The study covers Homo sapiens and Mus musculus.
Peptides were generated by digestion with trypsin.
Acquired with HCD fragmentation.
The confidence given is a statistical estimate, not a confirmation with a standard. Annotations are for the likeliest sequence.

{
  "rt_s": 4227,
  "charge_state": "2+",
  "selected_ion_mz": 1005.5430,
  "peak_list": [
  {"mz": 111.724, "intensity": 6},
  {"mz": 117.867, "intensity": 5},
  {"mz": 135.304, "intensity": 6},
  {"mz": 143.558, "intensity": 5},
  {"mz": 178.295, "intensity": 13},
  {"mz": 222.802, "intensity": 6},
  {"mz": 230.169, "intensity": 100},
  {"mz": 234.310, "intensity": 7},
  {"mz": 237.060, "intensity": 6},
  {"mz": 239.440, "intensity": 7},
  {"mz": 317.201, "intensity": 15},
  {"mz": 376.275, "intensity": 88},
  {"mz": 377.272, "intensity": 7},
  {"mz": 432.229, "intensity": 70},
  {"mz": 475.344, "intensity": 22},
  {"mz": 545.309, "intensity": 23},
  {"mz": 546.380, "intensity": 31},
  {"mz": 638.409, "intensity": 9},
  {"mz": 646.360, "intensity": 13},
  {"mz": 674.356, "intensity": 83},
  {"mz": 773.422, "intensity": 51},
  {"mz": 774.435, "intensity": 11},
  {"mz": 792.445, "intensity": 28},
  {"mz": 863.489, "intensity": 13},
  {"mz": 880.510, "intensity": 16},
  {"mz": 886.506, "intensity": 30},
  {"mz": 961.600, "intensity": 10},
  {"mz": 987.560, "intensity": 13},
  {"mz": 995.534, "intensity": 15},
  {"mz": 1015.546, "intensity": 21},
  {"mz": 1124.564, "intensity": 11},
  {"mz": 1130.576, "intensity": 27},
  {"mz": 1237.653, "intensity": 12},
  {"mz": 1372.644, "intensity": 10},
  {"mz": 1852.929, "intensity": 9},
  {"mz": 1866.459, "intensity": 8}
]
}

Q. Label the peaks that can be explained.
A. y1 at 376.275, y2 at 475.344, y3 at 638.409, y5 at 880.510, y6 at 995.534, y7 at 1124.564, y8 at 1237.653, b1 at 317.201, b2 at 432.229, b3 at 545.309, b4 at 674.356, b5 at 773.422, b6 at 886.506, b7 at 1015.546, b8 at 1130.576, y5-NH3 at 863.489, a4 at 646.360, a7 at 987.560, intact tag at 230.169

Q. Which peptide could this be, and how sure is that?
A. (+229.16)-SDLEVLEDQNYVK(+229.16)
Estimated confidence: 0.99

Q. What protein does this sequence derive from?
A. Origin recognition complex subunit 2 (Orc2, Q60862, Mus musculus), residues 60 to 72.

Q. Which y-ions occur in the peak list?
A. y1, y2, y3, y5, y6, y7 and y8.

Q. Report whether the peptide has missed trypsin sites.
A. Missed sites: 0.

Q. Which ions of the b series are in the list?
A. b1, b2, b3, b4, b5, b6, b7 and b8.